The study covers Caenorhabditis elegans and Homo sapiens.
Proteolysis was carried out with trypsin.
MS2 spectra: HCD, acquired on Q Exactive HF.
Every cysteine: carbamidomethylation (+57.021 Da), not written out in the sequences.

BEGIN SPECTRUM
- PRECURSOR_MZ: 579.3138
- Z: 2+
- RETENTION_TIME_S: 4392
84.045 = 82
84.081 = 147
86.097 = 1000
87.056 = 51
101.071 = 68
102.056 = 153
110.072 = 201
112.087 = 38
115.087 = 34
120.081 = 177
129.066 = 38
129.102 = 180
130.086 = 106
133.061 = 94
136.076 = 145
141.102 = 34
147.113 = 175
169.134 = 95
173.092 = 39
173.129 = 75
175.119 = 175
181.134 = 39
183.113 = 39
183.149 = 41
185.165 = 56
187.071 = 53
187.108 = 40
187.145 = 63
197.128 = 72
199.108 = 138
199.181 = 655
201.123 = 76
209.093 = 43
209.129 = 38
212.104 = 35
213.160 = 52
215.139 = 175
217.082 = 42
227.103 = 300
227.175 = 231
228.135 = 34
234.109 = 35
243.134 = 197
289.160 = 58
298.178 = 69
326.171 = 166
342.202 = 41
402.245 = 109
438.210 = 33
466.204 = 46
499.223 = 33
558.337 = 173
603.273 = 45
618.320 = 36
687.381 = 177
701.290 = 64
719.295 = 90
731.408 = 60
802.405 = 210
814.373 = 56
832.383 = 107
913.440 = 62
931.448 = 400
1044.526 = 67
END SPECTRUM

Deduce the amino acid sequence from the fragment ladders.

Precursor at m/z 579.3138 and 2+, hence neutral mass 1156.613 Da.

Reading from the C-terminal end, the y series starts at water plus a proton (19.018):
y1 175.119: +156.101 = R
y2 289.160: +114.041 = N
y3 402.245: +113.085 = L/I
y ion 558.337: +156.092 = maybe R, or G + V; order not shown
y ion 687.381: +129.044 = E
y ion 802.405: +115.024 = D
y ion 931.448: +129.043 = E
y ion 1044.526: +113.078 = L/I
Delta (MH+ - last y): 113.09 = L/I

The steps fix LLEDE[156.092 Da]LNR, where a mass stands for residues that they leave open. Leu and Ile weigh the same, so both are written L.

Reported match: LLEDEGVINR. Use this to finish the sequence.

156.092: GV, 156.090 by calculation
Total: 1156.609 Da calculated, 1156.613 Da from the precursor.

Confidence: very strong, 99%
Interpreted peaks: 84.045 immonium E-H2O | 86.097 immonium L/I | 87.056 immonium N | 102.056 immonium E | 112.087 immonium R-NH3 | 175.119 y1 | 185.165 internal VI-CO | 187.071 internal EG | 199.181 a2 | 213.160 internal VI | 215.139 internal LE-CO | 227.175 b2 | 228.135 internal IN | 243.134 internal LE | 289.160 y2 | 402.245 y3 | 558.337 y5 | 687.381 y6 | 802.405 y7 | 913.440 y8-H2O | 931.448 y8 | 1044.526 y9